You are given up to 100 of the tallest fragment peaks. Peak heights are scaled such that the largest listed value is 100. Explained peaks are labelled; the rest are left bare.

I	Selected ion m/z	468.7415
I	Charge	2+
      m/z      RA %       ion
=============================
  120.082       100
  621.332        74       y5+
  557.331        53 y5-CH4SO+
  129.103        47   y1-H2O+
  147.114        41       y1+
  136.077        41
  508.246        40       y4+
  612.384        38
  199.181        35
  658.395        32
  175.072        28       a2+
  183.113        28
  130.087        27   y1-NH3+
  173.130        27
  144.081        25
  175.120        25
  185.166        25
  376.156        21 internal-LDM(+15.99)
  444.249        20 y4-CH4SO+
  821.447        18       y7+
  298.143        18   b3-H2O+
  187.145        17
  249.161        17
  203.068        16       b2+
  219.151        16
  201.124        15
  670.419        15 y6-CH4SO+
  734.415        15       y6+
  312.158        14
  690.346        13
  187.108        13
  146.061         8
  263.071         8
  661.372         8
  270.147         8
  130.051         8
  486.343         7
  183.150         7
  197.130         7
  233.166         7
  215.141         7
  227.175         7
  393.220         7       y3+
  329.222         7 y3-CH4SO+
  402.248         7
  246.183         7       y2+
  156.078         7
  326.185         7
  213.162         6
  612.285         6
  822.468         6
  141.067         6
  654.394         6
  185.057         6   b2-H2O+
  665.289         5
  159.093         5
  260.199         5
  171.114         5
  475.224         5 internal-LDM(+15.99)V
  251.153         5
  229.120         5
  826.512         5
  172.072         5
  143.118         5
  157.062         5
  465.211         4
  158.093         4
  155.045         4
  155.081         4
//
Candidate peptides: {"DSILDM(+15.99)VK": "99%"}
Mods: oxidation on M6
Formula: C39H69N9O15S
Backbone bonds with an ion: 7 of 7
Measured neutral mass: 935.468 Da
Residues the ladder does not order: none

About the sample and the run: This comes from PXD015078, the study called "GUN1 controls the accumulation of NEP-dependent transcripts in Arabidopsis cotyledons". Organism(s): Arabidopsis thaliana. Soluble proteins from ground 6 DAS seedlings in HEPES buffer, short SDS-PAGE, in-gel trypsin digestion; nanoLC on a 40 cm C18 column, 60 min gradient, Q Exactive HF DDA (top 30). Recorded for this sample: strain: Col-0; genotype: wild type; material: seedlings (cotyledons); treatment: lincomycin; time: 6 days after sowing; extract: soluble protein fraction. The peptides come from proteins digested with trypsin.